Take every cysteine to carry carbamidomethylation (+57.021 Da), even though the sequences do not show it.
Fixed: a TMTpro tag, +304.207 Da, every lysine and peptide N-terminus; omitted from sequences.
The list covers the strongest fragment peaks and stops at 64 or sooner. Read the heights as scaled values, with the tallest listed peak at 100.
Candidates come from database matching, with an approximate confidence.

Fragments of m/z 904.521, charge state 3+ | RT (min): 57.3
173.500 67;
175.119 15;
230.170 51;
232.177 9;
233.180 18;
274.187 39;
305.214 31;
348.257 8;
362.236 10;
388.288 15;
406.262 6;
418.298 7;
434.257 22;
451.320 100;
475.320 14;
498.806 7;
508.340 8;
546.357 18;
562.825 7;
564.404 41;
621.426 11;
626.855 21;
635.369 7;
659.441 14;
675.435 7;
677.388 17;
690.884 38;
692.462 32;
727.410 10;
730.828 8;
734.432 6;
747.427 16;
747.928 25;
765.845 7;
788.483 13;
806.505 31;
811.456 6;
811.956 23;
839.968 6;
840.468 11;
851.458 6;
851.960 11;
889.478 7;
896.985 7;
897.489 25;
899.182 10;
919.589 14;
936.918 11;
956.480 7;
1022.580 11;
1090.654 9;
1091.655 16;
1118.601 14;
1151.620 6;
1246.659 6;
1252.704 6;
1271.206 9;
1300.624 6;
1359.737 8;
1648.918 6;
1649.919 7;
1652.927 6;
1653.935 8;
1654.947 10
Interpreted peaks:
y1	451.320
y2	564.404
y3	692.462
y4	806.505
y5	919.589
y7	1090.654
b1	434.257
b4^2+	562.825
b5	1252.704
b5^2+	626.855
b6^2+	690.884
b7^2+	747.427
b8^2+	811.456
b9^2+	839.968
b10^2+	896.985
y3-17	675.435
a1	406.262
whole tag	305.214
b7^2+ isotope	747.928
b9^2+ isotope	840.468
ID: EKEEQQLQGNINQLK, very high
Modifications: only the fixed ones; Calculated mass: 2710.5435 Da; Bonds covered: 12 of 14; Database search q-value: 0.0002; Source protein: Early endosome antigen 1 (Eea1, A0A8I6AIN6); Protein positions: 1098-1112; Protein's organism: Rattus norvegicus; Residues the ladder does not order: K2-E4

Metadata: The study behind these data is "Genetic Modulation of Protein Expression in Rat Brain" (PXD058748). Sample from Rattus norvegicus. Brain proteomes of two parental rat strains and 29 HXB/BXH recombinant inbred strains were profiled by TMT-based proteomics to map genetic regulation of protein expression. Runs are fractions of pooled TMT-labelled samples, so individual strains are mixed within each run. Sample details: material: whole brain. Protein cleavage by trypsin. These are HCD spectra acquired on Orbitrap Fusion.